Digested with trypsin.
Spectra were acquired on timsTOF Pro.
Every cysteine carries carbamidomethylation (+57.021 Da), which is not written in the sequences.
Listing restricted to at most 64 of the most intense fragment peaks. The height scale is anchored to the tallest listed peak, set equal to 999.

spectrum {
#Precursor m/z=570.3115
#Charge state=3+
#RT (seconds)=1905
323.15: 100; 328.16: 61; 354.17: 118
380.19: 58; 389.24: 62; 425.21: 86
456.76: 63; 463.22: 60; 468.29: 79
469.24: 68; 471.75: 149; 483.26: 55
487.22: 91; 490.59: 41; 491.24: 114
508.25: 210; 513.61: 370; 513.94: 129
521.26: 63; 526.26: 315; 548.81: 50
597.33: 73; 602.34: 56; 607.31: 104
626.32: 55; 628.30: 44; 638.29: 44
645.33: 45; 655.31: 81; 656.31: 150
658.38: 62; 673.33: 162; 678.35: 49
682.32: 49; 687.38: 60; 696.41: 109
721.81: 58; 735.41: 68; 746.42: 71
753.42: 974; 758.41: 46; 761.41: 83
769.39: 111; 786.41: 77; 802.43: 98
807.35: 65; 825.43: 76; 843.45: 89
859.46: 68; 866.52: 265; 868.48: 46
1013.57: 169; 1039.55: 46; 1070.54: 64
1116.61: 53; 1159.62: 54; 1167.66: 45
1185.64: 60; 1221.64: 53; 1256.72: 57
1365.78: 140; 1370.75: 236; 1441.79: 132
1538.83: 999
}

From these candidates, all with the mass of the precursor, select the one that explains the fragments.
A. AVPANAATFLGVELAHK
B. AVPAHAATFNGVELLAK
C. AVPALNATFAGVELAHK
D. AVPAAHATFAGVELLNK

Final answer: A, AVPANAATFLGVELAHK.

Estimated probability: 0.99
Peak labels: {"328.16": "internal ANAA", "468.29": "y4", "513.61": "y15(3+)", "548.81": "y10-H2O(2+)", "597.33": "y5", "678.35": "b8-H2O", "696.41": "y6", "735.41": "y7-H2O", "753.42": "y7", "761.41": "y15-NH3(2+)", "825.43": "b9-H2O", "843.45": "b9", "866.52": "y8", "1013.57": "y9", "1167.66": "y11-H2O", "1256.72": "y12", "1370.75": "y13", "1441.79": "y14", "1538.83": "y15"}